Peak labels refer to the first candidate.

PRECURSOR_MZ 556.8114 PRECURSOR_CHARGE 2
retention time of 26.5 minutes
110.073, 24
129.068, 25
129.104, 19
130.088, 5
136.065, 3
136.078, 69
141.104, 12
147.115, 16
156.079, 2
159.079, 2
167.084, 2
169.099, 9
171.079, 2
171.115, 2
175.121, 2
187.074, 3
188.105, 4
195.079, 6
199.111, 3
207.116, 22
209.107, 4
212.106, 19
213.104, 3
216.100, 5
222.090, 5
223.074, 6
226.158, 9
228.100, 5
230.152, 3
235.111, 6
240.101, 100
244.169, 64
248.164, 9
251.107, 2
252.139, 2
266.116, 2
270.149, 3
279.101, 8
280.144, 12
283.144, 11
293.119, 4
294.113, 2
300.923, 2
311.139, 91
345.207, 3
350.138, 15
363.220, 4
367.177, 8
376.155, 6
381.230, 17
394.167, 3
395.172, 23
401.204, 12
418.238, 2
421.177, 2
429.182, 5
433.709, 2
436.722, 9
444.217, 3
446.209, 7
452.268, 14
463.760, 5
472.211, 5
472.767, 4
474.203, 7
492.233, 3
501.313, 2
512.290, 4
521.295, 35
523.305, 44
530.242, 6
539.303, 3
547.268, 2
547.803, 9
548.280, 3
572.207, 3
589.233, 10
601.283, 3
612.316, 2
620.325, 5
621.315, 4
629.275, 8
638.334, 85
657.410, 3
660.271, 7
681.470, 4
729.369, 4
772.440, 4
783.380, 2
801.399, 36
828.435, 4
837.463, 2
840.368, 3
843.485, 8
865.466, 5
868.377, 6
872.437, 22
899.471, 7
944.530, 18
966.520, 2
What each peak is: y1-18 = 129.104, y1-17 = 130.088, a2 = 141.104, y1 = 147.115, b2 = 169.099, y2-18 = 230.152, y2 = 248.164, b3-18 = 252.139, b3 = 270.149, y9-18(2+) = 463.760, y9(2+) = 472.767, y5 = 501.313, y10-18(2+) = 512.290, y10(2+) = 521.295, parent-18(2+) = 547.803, b6 = 612.316, y6 = 657.410, y7 = 772.440, a9 = 837.463, y8 = 843.485, b9 = 865.466, y9 = 944.530, b10 = 966.520
Interpretation: APTADRPGVTK
Match confidence: high
Error: +8.7 ppm; Matched intensity: 16%; Bond coverage: 8 of 10; Cleavage: one end was not made by the enzyme; Residues the ladder does not order: P7-V9

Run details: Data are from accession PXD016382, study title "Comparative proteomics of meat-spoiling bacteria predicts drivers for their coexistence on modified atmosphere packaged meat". Sample details: material: bacterial cells; medium: meat simulation medium; time: exponential growth phase. Enzymatic digestion was performed using trypsin. Instrument used: Q Exactive HF-X. Fragmentation used: HCD.